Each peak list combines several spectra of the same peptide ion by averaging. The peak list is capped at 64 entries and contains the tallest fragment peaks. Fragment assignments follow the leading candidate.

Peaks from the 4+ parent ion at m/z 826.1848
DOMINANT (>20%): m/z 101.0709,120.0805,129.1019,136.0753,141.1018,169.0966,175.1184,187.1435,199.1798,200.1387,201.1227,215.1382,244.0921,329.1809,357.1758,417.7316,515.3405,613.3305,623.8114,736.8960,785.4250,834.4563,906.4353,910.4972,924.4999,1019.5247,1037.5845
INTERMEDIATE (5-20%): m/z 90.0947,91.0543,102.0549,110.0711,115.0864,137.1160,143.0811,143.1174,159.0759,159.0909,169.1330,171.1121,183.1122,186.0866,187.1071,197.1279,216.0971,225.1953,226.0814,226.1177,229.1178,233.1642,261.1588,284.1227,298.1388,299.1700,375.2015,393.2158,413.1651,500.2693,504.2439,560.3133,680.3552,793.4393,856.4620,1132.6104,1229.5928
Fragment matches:
- y1 +R, 175.1184
- y4 +ALR, 515.3405
- y7 +GFD, 834.4563
- y7++, 417.7316
- y11++, 623.8114
- y12++ +L, 680.3552
- y13++ +I, 736.8960
- y14++ +I, 793.4393
- b2 +TL, 215.1382
- b3 +N, 329.1809
- y11-NH3, 1229.5928
- b2-H2O, 197.1279
- a2, 187.1435
- int(PAE), 298.1388
- int(ANL), 299.1700
- int(LQD), 357.1758
- int(PAEN[+0.9840]), 413.1651
- Imm-Q, 101.0709
- Imm-E, 102.0549
- Imm-F, 120.0805
- Imm-Y, 136.0753
Leading candidate: TLNLQDYGIAAGNSANLIILPAEN[+0.9840]GFDALRR
Estimated confidence: 0.90
Mods: deamidation on N24; Intensity explained: 39%; Bonds covered: 9 of 30; Residues the ladder does not order: T1-L2, L4-L17, P21-N24, G25-D27, A28-R30

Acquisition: Origin (species): Escherichia coli. MS2 fragmentation method: HCD.